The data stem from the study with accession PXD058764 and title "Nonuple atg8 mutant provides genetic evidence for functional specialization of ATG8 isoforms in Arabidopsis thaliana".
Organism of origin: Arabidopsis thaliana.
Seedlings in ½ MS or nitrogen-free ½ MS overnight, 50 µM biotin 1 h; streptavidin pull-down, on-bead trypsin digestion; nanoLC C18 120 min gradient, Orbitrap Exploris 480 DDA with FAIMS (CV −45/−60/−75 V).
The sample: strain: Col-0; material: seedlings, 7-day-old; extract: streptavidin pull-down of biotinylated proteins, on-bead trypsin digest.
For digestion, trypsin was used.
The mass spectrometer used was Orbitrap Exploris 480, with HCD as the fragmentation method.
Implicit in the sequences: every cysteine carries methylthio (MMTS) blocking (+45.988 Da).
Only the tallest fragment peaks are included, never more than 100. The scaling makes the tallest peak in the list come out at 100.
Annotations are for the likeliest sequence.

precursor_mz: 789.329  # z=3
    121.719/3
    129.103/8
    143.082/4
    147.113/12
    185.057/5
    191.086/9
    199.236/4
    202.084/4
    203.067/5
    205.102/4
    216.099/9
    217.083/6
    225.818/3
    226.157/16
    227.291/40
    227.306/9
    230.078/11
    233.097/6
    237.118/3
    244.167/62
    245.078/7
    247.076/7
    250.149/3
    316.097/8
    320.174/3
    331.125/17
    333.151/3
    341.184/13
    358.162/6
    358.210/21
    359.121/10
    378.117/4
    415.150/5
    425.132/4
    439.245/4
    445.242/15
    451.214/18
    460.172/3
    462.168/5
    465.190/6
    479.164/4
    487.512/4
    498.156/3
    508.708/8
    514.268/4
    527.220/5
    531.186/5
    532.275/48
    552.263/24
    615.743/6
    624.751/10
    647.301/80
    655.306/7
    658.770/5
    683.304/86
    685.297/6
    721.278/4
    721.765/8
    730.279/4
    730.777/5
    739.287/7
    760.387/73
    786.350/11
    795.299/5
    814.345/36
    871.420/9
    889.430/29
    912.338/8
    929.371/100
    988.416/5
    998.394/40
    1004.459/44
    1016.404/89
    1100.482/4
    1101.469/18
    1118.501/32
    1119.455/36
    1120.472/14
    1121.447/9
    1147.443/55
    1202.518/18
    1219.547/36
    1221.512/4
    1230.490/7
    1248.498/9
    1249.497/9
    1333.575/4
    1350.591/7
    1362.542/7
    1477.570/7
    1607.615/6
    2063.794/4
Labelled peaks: 147.113 (y1 +K); 244.167 (y2 +P); 358.210 (y3 +N); 445.242 (y4 +S); 532.275 (y5 +S); 647.301 (y6 +D); 760.387 (y7 +L); 889.430 (y8 +E); 1004.459 (y9 +D); 1118.501 (y10 +N); 1219.547 (y11 +T); 1350.591 (y12 +M); 320.174 (b2 +RY); 451.214 (b3 +M); 552.263 (b4 +T); 683.304 (b5 +M); 814.345 (b6 +M); 929.371 (b7 +D); 465.190 (b7 2+); 1016.404 (b8 +S); 508.708 (b8 2+); 1147.443 (b9 +M); 1248.498 (b10 +T); 624.751 (b10 2+); 1362.542 (b11 +N); 1477.570 (b12 +D); 739.287 (b12 2+); 129.103 (y1-H2O); 226.157 (y2-H2O); 341.184 (y3-NH3); 514.268 (y5-H2O); 871.420 (y8-H2O); 1100.482 (y10-H2O); 1101.469 (y10-NH3); 1202.518 (y11-NH3); 1333.575 (y12-NH3); 333.151 (b5-H2O 2+); 912.338 (b7-NH3); 998.394 (b8-H2O); 1230.490 (b10-H2O); 615.743 (b10-H2O 2+); 730.279 (b12-H2O 2+); 730.777 (b12-NH3 2+); 795.299 (b13-NH3 2+); 655.306 (a5); 786.350 (a6); 988.416 (a8); 1119.455 (a9); 185.057 (internal-DS-H2O); 202.084 (internal-SN); 203.067 (internal-DS); 205.102 (internal-MT-CO); 216.099 (internal-TN); 217.083 (internal-DE-CO); 230.078 (internal-ND); 233.097 (internal-MT); 245.078 (internal-DE); 247.076 (internal-MD); 331.125 (internal-TND); 358.162 (internal-DEL); 359.121 (internal-NDE); 378.117 (internal-MMD); 460.172 (internal-TNDE); 462.168 (internal-MTND); 479.164 (internal-TMMD); 1249.497 (b10 M+1)
Suggested sequence: RYMTMMDSMTNDELDSSNPK - almost certain
Molecular formula: C94H152N26O37S4 | Intensity explained: 88% | Bonds covered: 18 of 19 | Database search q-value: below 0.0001 | Observed mass: 2364.965 Da | Order not fixed by the main ion series: R1-Y2